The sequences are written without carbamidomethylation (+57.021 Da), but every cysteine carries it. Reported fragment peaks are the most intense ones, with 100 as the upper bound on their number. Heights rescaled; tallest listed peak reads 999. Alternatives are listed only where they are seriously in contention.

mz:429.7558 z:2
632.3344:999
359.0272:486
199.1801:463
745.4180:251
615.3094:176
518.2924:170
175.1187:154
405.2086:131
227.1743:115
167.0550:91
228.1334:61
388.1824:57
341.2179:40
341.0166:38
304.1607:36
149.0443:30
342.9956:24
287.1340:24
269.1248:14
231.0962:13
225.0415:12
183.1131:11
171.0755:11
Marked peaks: 175.1187 [y1], 199.1801 [a2], 227.1743 [b2], 228.1334 [int LN], 231.0962 [int TE], 287.1340 [y2-NH3], 304.1607 [y2], 341.2179 [b3], 388.1824 [y3-NH3], 405.2086 [y3], 518.2924 [y4], 615.3094 [y5-NH3], 632.3344 [y5], 745.4180 [y6]
Putative peptide: LLNLTER
Confidence: 50%
Lower-ranked matches: ILNLTER (confidence 50%)
The I/L forms fit the peaks equally well.
Precursor neutral mass: 857.497 Da

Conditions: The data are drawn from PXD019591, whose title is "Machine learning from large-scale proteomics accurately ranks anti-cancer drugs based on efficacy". organism=Homo sapiens. Experimental condition: material: cancer cell line. The protease used was trypsin. Data were collected on Q Exactive Plus.